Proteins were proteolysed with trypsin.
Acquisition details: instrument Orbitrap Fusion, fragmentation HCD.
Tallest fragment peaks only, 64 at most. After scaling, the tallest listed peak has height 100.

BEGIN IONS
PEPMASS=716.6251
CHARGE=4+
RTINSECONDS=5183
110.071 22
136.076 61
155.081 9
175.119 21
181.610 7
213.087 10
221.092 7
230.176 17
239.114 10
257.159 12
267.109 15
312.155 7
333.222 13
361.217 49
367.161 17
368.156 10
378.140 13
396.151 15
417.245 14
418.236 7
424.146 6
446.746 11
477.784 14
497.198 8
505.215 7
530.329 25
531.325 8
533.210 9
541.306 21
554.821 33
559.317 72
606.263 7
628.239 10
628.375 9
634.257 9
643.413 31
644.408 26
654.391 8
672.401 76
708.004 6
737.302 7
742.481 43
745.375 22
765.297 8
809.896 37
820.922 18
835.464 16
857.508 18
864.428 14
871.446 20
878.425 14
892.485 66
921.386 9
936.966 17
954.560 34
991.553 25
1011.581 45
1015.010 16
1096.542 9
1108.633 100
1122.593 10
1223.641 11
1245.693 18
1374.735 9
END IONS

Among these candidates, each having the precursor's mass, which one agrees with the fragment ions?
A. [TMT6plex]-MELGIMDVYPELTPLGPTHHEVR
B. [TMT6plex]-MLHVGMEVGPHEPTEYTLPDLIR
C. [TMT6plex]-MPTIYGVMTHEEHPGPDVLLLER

Best fit: C
Counting the matched b and y ions gives 2 for A, 2 for B and 28 for C.

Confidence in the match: firm, 99%
Fragment annotation: Imm-H (110.07), Imm-Y (136.08), int. PG (155.08), y1+ (175.12), int. PD (213.09), int. YG (221.09), int. TH (239.11), int. HE (267.11), int. PDV (312.16), int. PGPD (367.16), int. THE (368.16), int. HEE-H2O (378.14), int. HEE (396.15), y3+ (417.25), y8++ (477.78), int. THEE (497.20), y4+ (530.33), int. HEEH (533.21), y10++ (554.82), y5+ (643.41), b4-H2O+ (654.39), b4+ (672.40), b17+++ (708.00), y6+ (742.48), b11++ (745.38), b12++ (809.90), y14++ (820.92), b5+ (835.46), y7+ (857.51), y15++ (871.45), b13++ (878.43), b6+ (892.49), y16++ (936.97), y8+ (954.56), b7+ (991.55), y9+ (1011.58), y18++ (1015.01), y19++ (1096.54), y10+ (1108.63), b8+ (1122.59), b9+ (1223.64), y11+ (1245.69), y12+ (1374.74)